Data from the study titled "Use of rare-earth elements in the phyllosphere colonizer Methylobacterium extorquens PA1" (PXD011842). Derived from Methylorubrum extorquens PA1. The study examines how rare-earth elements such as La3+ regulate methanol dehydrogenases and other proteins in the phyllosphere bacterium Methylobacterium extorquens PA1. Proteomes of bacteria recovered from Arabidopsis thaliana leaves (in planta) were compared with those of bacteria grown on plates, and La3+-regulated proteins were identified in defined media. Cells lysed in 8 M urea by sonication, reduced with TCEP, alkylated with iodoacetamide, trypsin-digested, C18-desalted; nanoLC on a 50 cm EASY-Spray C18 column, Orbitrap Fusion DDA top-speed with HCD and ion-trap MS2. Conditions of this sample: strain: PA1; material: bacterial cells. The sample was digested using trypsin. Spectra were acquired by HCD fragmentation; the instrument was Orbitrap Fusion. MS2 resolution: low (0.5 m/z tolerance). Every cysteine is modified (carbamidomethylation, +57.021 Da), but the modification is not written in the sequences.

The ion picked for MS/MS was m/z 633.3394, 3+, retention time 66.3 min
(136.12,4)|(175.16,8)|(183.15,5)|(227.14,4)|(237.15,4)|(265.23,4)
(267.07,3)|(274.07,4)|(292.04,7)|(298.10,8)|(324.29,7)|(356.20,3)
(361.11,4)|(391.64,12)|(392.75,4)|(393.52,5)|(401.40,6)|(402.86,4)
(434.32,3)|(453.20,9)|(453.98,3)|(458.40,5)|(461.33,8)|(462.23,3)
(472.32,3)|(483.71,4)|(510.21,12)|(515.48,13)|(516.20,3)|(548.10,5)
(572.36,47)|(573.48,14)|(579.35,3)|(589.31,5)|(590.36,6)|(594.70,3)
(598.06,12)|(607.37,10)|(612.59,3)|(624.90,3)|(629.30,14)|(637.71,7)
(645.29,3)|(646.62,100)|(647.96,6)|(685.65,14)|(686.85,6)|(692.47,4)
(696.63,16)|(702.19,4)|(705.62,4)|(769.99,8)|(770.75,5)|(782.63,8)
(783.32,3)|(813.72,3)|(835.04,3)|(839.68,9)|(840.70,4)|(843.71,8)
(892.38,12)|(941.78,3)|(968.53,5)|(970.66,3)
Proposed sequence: LTTYQPPEEGPLGGAIVR
Estimated confidence: firm, 99%
Chemical formula: C85H136N22O27 | Theoretical neutral mass: 1896.9945 Da | Precursor error: +1.0 ppm | Share of listed intensity explained: 51% | Bond coverage: 10 of 17
Peak labels:
| m/z | ion |
|---|---|
| 136.12 | imm. Y |
| 175.16 | y1 |
| 458.40 | y4 |
| 461.33 | b4-H2O |
| 462.23 | b4-H2O M+1 |
| 515.48 | y5 |
| 572.36 | y6 |
| 573.48 | y6 M+1 |
| 590.36 | b5-NH3 |
| 598.06 | y12++ |
| 607.37 | b5 or b11++ |
| 646.62 | y13++ |
| 685.65 | y7 |
| 782.63 | y8 |
| 839.68 | y9 |
| 840.70 | y9 M+1 |
| 968.53 | y10 |